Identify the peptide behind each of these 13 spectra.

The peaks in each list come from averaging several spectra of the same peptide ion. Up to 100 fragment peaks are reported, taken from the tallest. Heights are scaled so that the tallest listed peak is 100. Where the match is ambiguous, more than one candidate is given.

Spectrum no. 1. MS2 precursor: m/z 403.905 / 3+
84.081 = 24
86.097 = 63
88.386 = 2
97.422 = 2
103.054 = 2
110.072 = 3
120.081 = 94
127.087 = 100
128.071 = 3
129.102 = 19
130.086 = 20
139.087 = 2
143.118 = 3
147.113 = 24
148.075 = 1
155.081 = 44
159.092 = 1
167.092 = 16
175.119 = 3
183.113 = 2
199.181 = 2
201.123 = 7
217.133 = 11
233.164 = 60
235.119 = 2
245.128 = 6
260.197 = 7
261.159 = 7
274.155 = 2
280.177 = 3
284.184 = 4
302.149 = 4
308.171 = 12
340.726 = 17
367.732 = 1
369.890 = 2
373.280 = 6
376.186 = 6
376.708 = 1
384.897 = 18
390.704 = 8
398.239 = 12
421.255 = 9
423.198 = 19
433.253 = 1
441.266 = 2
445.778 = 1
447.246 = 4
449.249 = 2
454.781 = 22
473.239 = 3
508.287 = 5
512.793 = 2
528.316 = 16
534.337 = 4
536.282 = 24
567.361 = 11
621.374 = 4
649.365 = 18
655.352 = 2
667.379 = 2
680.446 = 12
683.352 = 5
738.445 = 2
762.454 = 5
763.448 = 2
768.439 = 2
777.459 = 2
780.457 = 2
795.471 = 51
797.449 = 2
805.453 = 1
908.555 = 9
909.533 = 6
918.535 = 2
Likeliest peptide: GPFIDLH(+57.02)LLK (0.99)
Matched peaks:
| m/z | ion |
|---|---|
| 147.113 | y1 |
| 260.197 | y2 |
| 373.280 | y3 |
| 567.361 | y4 |
| 284.184 | y4^2 |
| 680.446 | y5 |
| 340.726 | y5^2 |
| 795.471 | y6 |
| 398.239 | y6^2 |
| 908.555 | y7 |
| 454.781 | y7^2 |
| 528.316 | y8^2 |
| 384.897 | y9^3 |
| 155.081 | b2 |
| 302.149 | b3 |
| 129.102 | y1-18 |
| 130.086 | y1-17 |
| 777.459 | y6-18 |
| 445.778 | y7-18^2 |
| 127.087 | a2 |
| 274.155 | a3 |
| 217.133 | internal PF-28 |
| 233.164 | internal FI-28 |
| 245.128 | internal PF |
| 261.159 | internal FI |
| 280.177 | internal LH(+57.02)-28 |
| 308.171 | internal LH(+57.02) |
| 376.186 | internal FID |
| 421.255 | internal LH(+57.02)L |
| 423.198 | internal DLH(+57.02) |
| 473.239 | internal PFID |
| 534.337 | internal LH(+57.02)LL |
| 536.282 | internal IDLH(+57.02) |
| 84.081 | imm(K-17) |
| 86.097 | imm(L/I) |
| 110.072 | imm(H) |
| 120.081 | imm(F) |

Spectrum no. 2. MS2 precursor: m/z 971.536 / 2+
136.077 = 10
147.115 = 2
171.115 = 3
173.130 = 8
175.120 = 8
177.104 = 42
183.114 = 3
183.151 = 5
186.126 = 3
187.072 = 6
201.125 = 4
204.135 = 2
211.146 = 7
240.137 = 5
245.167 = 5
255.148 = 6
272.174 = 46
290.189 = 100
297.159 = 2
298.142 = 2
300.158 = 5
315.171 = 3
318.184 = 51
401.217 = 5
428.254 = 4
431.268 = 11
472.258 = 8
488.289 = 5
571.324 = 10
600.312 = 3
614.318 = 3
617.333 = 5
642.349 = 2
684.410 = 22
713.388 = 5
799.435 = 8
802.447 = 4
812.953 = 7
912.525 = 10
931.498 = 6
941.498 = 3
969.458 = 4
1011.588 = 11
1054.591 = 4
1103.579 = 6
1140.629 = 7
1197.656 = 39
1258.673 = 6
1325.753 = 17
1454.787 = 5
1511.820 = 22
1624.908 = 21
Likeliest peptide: (+57.02)-FILGEKGEVLDIVAEPR (0.99)
Matched peaks:
| m/z | ion |
|---|---|
| 175.120 | y1 |
| 272.174 | y2 |
| 401.217 | y3 |
| 472.258 | y4 |
| 571.324 | y5 |
| 684.410 | y6 |
| 799.435 | y7 |
| 912.525 | y8 |
| 1011.588 | y9 |
| 1140.629 | y10 |
| 1197.656 | y11 |
| 1325.753 | y12 |
| 1454.787 | y13 |
| 1511.820 | y14 |
| 1624.908 | y15 |
| 812.953 | y15^2 |
| 318.184 | b2 |
| 431.268 | b3 |
| 488.289 | b4 |
| 617.333 | b5 |
| 802.447 | b7 |
| 931.498 | b8 |
| 1258.673 | b11 |
| 255.148 | y2-17 |
| 177.104 | a1 |
| 290.189 | a2 |
| 171.115 | internal LG |
| 186.126 | internal KG |
| 187.072 | internal GE |
| 297.159 | internal GEK-18 |
| 298.142 | internal AEP |
| 300.158 | internal LGE |
| 315.171 | internal GEK |
| 428.254 | internal LGEK |

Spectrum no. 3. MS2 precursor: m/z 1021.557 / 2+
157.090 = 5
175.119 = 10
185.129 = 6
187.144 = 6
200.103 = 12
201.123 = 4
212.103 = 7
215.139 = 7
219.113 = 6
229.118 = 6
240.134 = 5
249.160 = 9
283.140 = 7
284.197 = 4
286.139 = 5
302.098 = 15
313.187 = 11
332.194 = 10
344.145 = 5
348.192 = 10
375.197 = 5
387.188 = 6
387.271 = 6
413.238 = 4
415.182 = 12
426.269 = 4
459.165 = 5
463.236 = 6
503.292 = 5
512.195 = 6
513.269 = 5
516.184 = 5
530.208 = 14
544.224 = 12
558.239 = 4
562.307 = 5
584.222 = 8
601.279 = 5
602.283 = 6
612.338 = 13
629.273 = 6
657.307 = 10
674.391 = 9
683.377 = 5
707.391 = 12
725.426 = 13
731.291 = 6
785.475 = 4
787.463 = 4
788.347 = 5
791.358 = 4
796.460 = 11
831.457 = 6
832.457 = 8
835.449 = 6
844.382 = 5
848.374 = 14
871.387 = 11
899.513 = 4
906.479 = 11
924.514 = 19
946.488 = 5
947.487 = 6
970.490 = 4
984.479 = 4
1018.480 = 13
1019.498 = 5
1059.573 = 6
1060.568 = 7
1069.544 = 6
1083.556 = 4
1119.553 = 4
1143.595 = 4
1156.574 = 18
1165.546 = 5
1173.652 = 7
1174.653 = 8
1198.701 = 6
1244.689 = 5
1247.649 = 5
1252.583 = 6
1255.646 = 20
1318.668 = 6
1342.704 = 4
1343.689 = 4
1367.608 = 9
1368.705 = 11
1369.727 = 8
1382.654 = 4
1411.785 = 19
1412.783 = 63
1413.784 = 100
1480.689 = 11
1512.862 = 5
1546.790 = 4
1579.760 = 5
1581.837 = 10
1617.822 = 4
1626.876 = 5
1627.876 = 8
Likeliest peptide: ALYLGK(+27.99)IVSYAQGFSQLR (0.99)
Matched peaks:
| m/z | ion |
|---|---|
| 175.119 | y1 |
| 503.292 | y4 |
| 707.391 | y6 |
| 835.449 | y7 |
| 906.479 | y8 |
| 1069.544 | y9 |
| 1156.574 | y10 |
| 1255.646 | y11 |
| 1581.837 | y14 |
| 185.129 | b2 |
| 348.192 | b3 |
| 674.391 | b6 |
| 787.463 | b7 |

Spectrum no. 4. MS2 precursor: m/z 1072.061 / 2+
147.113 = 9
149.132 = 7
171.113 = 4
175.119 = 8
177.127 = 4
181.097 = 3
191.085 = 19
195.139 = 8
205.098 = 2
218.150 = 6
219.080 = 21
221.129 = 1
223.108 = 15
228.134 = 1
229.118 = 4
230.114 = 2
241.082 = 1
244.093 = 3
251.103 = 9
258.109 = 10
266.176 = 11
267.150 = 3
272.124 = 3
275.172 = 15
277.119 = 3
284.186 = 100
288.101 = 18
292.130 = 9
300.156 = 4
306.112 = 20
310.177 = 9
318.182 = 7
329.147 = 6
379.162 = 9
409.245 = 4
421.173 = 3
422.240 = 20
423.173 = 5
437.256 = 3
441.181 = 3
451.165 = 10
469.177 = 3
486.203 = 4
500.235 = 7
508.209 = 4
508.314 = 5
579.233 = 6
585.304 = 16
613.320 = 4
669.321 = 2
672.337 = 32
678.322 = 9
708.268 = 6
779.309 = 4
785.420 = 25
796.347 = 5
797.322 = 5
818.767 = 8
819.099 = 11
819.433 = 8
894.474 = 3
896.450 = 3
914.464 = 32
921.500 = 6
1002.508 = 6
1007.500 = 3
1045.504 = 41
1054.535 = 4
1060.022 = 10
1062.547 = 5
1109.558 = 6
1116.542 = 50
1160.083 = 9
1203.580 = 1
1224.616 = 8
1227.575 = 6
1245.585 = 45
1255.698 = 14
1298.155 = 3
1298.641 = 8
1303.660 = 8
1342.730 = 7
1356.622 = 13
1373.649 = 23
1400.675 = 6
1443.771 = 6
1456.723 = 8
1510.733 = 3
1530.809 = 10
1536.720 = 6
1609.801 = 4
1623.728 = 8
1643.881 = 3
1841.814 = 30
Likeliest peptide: DLAEALSTSPQTVNNWIKR (0.90)
Matched peaks:
| m/z | ion |
|---|---|
| 175.119 | y1 |
| 1255.698 | y10 |
| 1342.730 | y11 |
| 1443.771 | y12 |
| 1530.809 | y13 |
| 1643.881 | y14 |
| 229.118 | b2 |
| 300.156 | b3 |
| 500.235 | b5 |
| 613.320 | b6 |

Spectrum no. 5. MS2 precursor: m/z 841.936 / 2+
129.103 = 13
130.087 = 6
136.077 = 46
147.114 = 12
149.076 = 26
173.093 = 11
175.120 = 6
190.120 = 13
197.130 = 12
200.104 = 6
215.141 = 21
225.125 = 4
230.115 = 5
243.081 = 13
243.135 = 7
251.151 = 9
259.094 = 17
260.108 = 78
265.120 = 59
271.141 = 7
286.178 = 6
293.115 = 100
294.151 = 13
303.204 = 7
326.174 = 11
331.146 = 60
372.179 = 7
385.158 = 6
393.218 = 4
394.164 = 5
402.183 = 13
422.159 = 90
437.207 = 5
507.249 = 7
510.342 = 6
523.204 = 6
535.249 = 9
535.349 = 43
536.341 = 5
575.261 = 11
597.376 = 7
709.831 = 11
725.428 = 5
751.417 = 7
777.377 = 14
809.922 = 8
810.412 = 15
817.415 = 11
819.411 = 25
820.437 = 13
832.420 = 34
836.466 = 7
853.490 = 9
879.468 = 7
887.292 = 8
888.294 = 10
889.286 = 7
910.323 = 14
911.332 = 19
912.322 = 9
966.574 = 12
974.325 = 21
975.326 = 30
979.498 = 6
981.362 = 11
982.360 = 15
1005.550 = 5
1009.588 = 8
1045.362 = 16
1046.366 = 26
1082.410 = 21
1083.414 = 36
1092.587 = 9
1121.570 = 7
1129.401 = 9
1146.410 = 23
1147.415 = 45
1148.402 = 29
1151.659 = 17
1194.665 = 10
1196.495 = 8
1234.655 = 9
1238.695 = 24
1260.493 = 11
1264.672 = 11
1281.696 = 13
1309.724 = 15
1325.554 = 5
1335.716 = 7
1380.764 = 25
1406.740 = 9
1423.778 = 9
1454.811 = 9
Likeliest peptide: MQAASGQLQQSHLLK(+43.01) (0.99)
Matched peaks:
| m/z | ion |
|---|---|
| 190.120 | y1 |
| 303.204 | y2 |
| 1009.588 | y8 |
| 1194.665 | y10 |
| 1281.696 | y11 |
| 1423.778 | y13 |
| 260.108 | b2 |
| 331.146 | b3 |
| 402.183 | b4 |
| 173.093 | y1-17 |
| 286.178 | y2-17 |
| 751.417 | y6-17 |
| 879.468 | y7-17 |
| 1264.672 | y11-17 |
| 1335.716 | y12-17 |
| 1406.740 | y13-17 |
| 243.081 | b2-17 |
| 385.158 | b4-17 |

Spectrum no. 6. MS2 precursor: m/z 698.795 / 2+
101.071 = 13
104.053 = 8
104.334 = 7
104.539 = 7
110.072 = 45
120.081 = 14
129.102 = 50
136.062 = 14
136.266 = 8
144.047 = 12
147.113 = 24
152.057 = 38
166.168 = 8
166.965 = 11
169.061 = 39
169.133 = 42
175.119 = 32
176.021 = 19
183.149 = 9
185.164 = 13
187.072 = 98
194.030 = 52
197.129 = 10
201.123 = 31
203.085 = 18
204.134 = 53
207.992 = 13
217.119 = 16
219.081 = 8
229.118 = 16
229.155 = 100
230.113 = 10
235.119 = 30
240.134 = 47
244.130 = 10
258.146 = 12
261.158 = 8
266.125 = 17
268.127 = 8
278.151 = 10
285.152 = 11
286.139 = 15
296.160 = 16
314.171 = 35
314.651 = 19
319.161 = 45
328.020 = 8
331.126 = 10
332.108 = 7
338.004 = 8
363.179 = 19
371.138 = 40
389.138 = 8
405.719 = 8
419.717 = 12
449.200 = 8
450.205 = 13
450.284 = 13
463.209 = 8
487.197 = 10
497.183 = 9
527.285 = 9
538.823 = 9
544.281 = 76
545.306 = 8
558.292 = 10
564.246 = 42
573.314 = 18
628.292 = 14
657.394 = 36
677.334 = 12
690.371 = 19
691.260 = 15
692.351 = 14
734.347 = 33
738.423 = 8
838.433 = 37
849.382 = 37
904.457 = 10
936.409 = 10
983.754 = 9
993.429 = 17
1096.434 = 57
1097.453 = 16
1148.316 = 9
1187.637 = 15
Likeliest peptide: EGVCGSDGLNM(+15.99)NGK (0.90)
Matched peaks:
| m/z | ion |
|---|---|
| 147.113 | y1 |
| 204.134 | y2 |
| 692.351 | y6 |
| 187.072 | b2 |
| 286.139 | b3 |
| 129.102 | y1-18 |
| 169.061 | b2-18 |
| 268.127 | b3-18 |
| 371.138 | b4-18 |
| 258.146 | a3 |
| 104.053 | imm(M) |

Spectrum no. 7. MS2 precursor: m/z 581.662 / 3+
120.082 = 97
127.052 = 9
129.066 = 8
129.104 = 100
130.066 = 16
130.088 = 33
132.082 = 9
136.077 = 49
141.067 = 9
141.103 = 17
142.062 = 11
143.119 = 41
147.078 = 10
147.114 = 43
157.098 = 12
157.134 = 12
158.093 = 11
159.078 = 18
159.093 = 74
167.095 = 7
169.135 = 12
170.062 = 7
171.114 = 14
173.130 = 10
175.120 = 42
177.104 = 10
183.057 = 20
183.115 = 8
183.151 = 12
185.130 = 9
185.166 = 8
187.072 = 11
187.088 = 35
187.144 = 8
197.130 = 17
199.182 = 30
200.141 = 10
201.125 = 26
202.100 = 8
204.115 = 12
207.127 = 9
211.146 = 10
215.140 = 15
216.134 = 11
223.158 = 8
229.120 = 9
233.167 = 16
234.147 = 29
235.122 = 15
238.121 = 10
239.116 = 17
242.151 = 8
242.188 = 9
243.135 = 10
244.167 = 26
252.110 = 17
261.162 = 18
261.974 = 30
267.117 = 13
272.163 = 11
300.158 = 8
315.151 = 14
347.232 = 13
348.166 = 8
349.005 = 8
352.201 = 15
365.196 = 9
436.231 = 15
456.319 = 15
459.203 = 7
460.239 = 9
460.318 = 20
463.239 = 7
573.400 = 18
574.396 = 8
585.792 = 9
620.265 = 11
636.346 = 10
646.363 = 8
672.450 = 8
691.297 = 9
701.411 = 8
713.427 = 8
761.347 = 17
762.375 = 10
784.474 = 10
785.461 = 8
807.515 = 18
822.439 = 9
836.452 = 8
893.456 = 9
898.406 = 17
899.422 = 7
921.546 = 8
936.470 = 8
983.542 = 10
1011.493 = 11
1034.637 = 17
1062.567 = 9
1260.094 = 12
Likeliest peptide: WQT(+43.01)HLINPHIILSK (0.99)
Matched peaks:
| m/z | ion |
|---|---|
| 147.114 | y1 |
| 234.147 | y2 |
| 347.232 | y3 |
| 460.318 | y4 |
| 573.400 | y5 |
| 807.515 | y7 |
| 921.546 | y8 |
| 1034.637 | y9 |
| 315.151 | b2 |
| 459.203 | b3 |
| 822.439 | b6 |
| 936.470 | b7 |
| 585.792 | b9^2 |
| 129.104 | y1-18 |
| 130.088 | y1-17 |
| 216.134 | y2-18 |
| 159.093 | imm(W) |
| 574.396 | y5 M+1 |

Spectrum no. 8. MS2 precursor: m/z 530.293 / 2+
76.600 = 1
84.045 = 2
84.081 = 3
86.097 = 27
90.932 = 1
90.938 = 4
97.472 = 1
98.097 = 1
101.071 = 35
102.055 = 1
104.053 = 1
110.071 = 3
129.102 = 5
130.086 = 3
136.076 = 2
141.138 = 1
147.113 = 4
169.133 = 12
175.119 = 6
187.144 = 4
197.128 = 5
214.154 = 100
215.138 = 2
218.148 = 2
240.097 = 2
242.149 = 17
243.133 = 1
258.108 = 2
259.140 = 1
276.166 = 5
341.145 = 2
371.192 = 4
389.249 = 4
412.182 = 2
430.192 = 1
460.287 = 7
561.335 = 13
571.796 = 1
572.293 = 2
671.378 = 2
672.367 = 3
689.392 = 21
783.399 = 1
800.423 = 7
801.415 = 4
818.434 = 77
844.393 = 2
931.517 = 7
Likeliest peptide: (+57.02)-AIEQTAITR (0.99)
Matched peaks:
| m/z | ion |
|---|---|
| 175.119 | y1 |
| 276.166 | y2 |
| 389.249 | y3 |
| 460.287 | y4 |
| 561.335 | y5 |
| 689.392 | y6 |
| 818.434 | y7 |
| 931.517 | y8 |
| 242.149 | b2 |
| 371.192 | b3 |
| 259.140 | y2-17 |
| 671.378 | y6-18 |
| 672.367 | y6-17 |
| 800.423 | y7-18 |
| 801.415 | y7-17 |
| 101.071 | a1 |
| 214.154 | a2 |
| 187.144 | internal IT-28 |
| 197.128 | internal IT-18 |
| 215.138 | internal IT |
| 240.097 | internal EQ-18 |
| 243.133 | internal IE |
| 258.108 | internal EQ |
| 430.192 | internal EQTA |
| 84.045 | imm(E-18) |
| 86.097 | imm(L/I) |
| 102.055 | imm(E) |

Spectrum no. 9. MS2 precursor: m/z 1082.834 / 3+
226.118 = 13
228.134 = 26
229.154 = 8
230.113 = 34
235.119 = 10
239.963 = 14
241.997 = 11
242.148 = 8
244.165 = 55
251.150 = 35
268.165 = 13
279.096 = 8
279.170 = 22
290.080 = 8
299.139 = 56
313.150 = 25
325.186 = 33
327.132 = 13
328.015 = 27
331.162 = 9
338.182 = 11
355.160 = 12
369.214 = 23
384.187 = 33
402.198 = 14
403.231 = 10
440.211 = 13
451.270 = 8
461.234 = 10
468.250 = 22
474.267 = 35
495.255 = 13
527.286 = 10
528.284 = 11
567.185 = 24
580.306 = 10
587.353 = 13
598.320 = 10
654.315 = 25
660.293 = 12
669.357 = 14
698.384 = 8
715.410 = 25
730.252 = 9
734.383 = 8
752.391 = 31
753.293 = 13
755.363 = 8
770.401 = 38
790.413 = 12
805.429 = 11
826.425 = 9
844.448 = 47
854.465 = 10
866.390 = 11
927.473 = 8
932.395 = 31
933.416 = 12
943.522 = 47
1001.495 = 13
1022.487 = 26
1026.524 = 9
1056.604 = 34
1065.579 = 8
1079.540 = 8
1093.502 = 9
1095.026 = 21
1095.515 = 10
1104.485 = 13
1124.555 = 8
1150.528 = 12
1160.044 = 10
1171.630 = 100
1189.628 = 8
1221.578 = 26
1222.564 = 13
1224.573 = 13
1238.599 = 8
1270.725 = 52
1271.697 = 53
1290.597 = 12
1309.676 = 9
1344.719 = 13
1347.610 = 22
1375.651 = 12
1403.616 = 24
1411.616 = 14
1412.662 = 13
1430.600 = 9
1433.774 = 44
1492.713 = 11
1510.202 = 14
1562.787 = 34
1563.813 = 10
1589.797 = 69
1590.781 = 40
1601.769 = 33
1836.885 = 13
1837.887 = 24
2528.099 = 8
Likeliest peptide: YAEGYPGKRYYGGC(+119.00)EYVDIVEQLAIDR (0.99)
Matched peaks:
| m/z | ion |
|---|---|
| 403.231 | y3 |
| 474.267 | y4 |
| 587.353 | y5 |
| 715.410 | y6 |
| 844.448 | y7 |
| 943.522 | y8 |
| 1056.604 | y9 |
| 1171.630 | y10 |
| 1270.725 | y11 |
| 1433.774 | y12 |
| 1562.787 | y13 |
| 866.390 | b8 |
| 1022.487 | b9 |
| 698.384 | y6-17 |
| 826.425 | y7-18 |
| 1104.485 | y18-17^2 |
| 1563.813 | y13 M+1 |

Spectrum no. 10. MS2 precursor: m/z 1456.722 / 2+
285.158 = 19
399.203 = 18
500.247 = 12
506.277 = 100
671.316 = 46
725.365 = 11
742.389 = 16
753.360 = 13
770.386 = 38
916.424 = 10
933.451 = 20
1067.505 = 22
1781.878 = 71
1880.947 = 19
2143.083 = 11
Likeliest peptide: (+57.02)-VQNTNGVYVVPAFTGLGAPYWDPYAR (0.90)
Matched peaks:
| m/z | ion |
|---|---|
| 506.277 | y4 |
| 1067.505 | y8 |
| 1781.878 | y16 |
| 1880.947 | y17 |
| 2143.083 | y19 |
| 285.158 | b2 |
| 399.203 | b3 |
| 500.247 | b4 |
| 671.316 | b6 |
| 770.386 | b7 |
| 933.451 | b8 |
| 753.360 | b7-17 |
| 916.424 | b8-17 |
| 742.389 | a7 |

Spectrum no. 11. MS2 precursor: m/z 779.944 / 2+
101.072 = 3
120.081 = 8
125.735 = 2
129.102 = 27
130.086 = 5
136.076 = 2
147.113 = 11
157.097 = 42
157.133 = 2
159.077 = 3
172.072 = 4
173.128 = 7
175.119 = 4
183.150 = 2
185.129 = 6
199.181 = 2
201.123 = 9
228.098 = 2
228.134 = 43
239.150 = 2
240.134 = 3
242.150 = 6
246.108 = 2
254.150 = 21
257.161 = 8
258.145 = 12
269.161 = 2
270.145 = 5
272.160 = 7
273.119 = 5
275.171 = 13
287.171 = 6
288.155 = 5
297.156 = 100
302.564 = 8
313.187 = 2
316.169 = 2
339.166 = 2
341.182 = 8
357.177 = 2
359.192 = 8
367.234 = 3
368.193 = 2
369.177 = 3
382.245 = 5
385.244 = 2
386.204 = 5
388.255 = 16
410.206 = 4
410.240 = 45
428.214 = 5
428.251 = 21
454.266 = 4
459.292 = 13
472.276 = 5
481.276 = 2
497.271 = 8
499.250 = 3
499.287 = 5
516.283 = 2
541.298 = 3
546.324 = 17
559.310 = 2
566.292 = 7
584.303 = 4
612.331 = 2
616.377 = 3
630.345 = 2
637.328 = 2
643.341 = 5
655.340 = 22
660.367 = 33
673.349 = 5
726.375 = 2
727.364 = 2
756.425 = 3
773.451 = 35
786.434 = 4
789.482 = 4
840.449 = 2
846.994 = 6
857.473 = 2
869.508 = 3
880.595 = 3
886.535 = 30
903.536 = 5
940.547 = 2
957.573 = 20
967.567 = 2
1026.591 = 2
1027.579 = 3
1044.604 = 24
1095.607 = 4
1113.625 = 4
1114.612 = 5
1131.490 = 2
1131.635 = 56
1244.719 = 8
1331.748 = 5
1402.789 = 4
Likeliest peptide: (+43.01)-LASLSSALLNSALQK (0.99)
Matched peaks:
| m/z | ion |
|---|---|
| 147.113 | y1 |
| 275.171 | y2 |
| 388.255 | y3 |
| 459.292 | y4 |
| 546.324 | y5 |
| 660.367 | y6 |
| 773.451 | y7 |
| 886.535 | y8 |
| 957.573 | y9 |
| 1044.604 | y10 |
| 1131.635 | y11 |
| 1244.719 | y12 |
| 1331.748 | y13 |
| 1402.789 | y14 |
| 157.097 | b1 |
| 228.134 | b2 |
| 428.251 | b4 |
| 673.349 | b7 |
| 786.434 | b8 |
| 130.086 | y1-17 |
| 257.161 | y2-18 |
| 258.145 | y2-17 |
| 643.341 | y6-17 |
| 756.425 | y7-17 |
| 869.508 | y8-17 |
| 940.547 | y9-17 |
| 1026.591 | y10-18 |
| 1027.579 | y10-17 |
| 1113.625 | y11-18 |
| 1114.612 | y11-17 |
| 297.156 | b3-18 |
| 410.240 | b4-18 |
| 497.271 | b5-18 |
| 584.303 | b6-18 |
| 655.340 | b7-18 |
| 129.102 | a1 |
| 287.171 | a3 |
| 157.133 | internal AL-28 |
| 159.077 | internal AS |
| 173.128 | internal SL-28 |
| 185.129 | internal AL |
| 201.123 | internal SL |
| 228.098 | internal SSA-18 |
| 242.150 | internal LQ |
| 246.108 | internal SSA |
| 254.150 | internal ASL-18 |
| 270.145 | internal SLS-18 |
| 272.160 | internal ASL |
| 273.119 | internal NSA |
| 288.155 | internal SLS |
| 313.187 | internal ALQ |
| 359.192 | internal ASLS |
| 385.244 | internal SALL |
| 386.204 | internal LNSA |
| 101.072 | imm(Q) |

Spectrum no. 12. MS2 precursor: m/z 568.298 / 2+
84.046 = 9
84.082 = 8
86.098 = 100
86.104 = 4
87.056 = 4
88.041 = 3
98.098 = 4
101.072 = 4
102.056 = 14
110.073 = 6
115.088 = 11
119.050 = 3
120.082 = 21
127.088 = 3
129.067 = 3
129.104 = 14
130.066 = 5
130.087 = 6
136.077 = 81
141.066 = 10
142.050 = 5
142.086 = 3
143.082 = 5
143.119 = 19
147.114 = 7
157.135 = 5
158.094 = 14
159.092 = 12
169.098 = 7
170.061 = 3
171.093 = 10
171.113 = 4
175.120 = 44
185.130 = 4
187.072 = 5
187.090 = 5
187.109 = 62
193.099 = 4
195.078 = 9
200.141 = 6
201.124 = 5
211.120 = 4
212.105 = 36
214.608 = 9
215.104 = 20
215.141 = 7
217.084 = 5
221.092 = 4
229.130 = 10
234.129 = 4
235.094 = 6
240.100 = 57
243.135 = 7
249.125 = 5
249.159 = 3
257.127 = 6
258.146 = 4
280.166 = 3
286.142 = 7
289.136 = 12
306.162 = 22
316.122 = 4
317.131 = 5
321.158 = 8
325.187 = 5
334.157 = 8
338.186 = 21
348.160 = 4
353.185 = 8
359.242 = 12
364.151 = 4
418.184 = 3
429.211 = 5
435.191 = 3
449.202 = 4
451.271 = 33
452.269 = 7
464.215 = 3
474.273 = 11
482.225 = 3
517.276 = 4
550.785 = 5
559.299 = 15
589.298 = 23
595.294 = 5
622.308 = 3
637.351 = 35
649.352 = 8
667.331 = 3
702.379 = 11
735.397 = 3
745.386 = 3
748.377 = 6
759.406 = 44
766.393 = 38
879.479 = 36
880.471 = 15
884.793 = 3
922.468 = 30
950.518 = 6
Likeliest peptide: (+57.02)-QALEWIYR (0.99)
Matched peaks:
| m/z | ion |
|---|---|
| 175.120 | y1 |
| 338.186 | y2 |
| 451.271 | y3 |
| 637.351 | y4 |
| 766.393 | y5 |
| 879.479 | y6 |
| 950.518 | y7 |
| 257.127 | b2 |
| 321.158 | y2-17 |
| 748.377 | y5-18 |
| 240.100 | b2-17 |
| 353.185 | b3-17 |
| 482.225 | b4-17 |
| 667.331 | b5-18 |
| 158.094 | a1 |
| 229.130 | a2 |
| 559.299 | precursor-18^2 |
| 157.135 | internal AL-28 |
| 185.130 | internal AL |
| 215.141 | internal LE-28 |
| 243.135 | internal LE |
| 429.211 | internal LEW |
| 84.046 | imm(E-18) |
| 86.098 | imm(L/I) |
| 101.072 | imm(Q) |
| 102.056 | imm(E) |
| 136.077 | imm(Y) |
| 159.092 | imm(W) |
| 452.269 | y3 M+1 |
| 880.471 | y6 M+1 |

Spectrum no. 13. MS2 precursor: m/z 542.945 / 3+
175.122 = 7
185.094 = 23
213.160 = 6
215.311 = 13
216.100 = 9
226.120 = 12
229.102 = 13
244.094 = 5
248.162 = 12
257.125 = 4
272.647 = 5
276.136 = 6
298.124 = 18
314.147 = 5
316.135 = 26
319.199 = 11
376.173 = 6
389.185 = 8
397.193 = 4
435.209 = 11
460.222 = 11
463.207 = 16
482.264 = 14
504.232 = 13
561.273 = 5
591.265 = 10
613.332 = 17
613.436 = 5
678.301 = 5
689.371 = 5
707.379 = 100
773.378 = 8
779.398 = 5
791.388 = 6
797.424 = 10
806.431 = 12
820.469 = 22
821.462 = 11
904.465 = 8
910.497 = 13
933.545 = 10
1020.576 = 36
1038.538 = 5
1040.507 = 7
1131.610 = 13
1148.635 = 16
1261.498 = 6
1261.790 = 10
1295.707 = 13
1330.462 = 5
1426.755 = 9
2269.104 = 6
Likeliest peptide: SPM(+15.99)FQSLLPQYATK (0.98)
Matched peaks:
| m/z | ion |
|---|---|
| 248.162 | y2 |
| 319.199 | y3 |
| 482.264 | y4 |
| 707.379 | y6 |
| 820.469 | y7 |
| 933.545 | y8 |
| 1020.576 | y9 |
| 1148.635 | y10 |
| 1295.707 | y11 |
| 185.094 | b2 |
| 689.371 | y6-18 |
| 1131.610 | y10-17 |
| 216.100 | internal QS |
| 226.120 | internal PQ |
| 276.136 | internal FQ |
| 389.185 | internal PQY |
| 460.222 | internal PQYA |
| 561.273 | internal PQYAT |
| 821.462 | y7 M+1 |

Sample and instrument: The sample under study is from Escherichia coli. Method used for fragmentation: HCD.